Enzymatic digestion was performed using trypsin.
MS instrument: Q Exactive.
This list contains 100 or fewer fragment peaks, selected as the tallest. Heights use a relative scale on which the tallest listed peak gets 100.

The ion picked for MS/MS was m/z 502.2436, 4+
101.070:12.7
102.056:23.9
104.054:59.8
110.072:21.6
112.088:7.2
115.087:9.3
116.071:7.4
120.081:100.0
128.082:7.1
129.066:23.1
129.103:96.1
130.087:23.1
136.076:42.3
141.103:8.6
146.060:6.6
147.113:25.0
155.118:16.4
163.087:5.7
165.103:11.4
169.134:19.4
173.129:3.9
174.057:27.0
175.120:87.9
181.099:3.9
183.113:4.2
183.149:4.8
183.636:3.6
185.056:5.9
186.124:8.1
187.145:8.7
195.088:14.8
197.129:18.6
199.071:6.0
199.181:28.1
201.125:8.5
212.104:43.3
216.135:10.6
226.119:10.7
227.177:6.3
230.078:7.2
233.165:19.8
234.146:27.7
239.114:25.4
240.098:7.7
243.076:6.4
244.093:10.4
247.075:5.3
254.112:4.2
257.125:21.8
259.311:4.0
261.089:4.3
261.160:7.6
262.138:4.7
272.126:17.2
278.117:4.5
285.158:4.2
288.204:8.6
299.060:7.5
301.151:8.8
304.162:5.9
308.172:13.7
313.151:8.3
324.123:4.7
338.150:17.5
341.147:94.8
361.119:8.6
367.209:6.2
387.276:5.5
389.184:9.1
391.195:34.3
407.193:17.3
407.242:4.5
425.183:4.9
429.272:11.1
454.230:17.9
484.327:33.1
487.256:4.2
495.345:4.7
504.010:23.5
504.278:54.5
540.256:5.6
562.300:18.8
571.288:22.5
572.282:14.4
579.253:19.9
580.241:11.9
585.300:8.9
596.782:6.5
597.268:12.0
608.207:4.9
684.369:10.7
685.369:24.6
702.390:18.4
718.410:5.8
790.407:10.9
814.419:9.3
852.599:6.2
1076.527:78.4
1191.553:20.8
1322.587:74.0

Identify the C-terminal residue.
The residue is arginine (R).

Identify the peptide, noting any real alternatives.
* GKDGVGAVMDNMELERER [99%]

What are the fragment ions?
E immonium = 102.056 | M immonium = 104.054 | R-NH3 immonium = 112.088 | y1 = 175.120 | b2 = 186.124 | internal DGV = 272.126 | internal GVGA = 285.158 | b3 = 301.151 | y2 = 304.162 | b4-NH3 = 341.147 | internal MDN = 361.119 | y4-NH3 = 572.282 | b7 = 585.300 | b8 = 684.369 | y5-NH3 = 685.369 | y5 = 702.390 | y8 = 1076.527 | y9 = 1191.553 | y10 = 1322.587

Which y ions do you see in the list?
y1, y2, y5, y8, y9 and y10.